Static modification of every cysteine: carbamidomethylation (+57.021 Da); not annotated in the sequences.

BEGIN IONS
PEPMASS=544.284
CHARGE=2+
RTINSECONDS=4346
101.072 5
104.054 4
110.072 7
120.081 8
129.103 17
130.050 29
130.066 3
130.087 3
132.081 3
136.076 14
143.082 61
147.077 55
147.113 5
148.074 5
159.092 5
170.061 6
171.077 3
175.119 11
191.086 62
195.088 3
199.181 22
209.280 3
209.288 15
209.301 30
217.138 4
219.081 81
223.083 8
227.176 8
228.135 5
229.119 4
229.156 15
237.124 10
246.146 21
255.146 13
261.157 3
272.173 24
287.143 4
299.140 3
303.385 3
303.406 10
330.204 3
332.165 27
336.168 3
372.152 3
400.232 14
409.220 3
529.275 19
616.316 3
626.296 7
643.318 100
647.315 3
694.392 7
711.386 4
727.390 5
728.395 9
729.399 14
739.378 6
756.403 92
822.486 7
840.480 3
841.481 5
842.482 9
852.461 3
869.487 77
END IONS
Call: SMLLNEQPR
Reliability: 0.99
Lower-ranked matches: n/a
Theoretical neutral mass: 1086.5492 Da | Organism: Drosophila melanogaster | Precursor neutral mass: 1086.553 Da
Marked peaks:
* 643.318 = y5
* 756.403 = y6
* 219.081 = b2
* 869.487 = y7
* 191.086 = a2
* 332.165 = b3
* 272.173 = y2
* 199.181 = int. LL-CO
* 529.275 = y4
* 400.232 = y3
* 255.146 = y2-NH3
* 175.119 = y1
* 227.176 = int. LL
* 626.296 = y5-NH3
* 739.378 = y6-NH3
* 101.072 = imm Q
* 228.135 = int. LN
* 104.054 = imm M
* 852.461 = y7-NH3
* 372.152 = int. NEQ

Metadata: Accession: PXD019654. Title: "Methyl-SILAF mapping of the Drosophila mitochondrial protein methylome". Material from Drosophila melanogaster was analysed. enzyme=trypsin. Acquired with HCD fragmentation.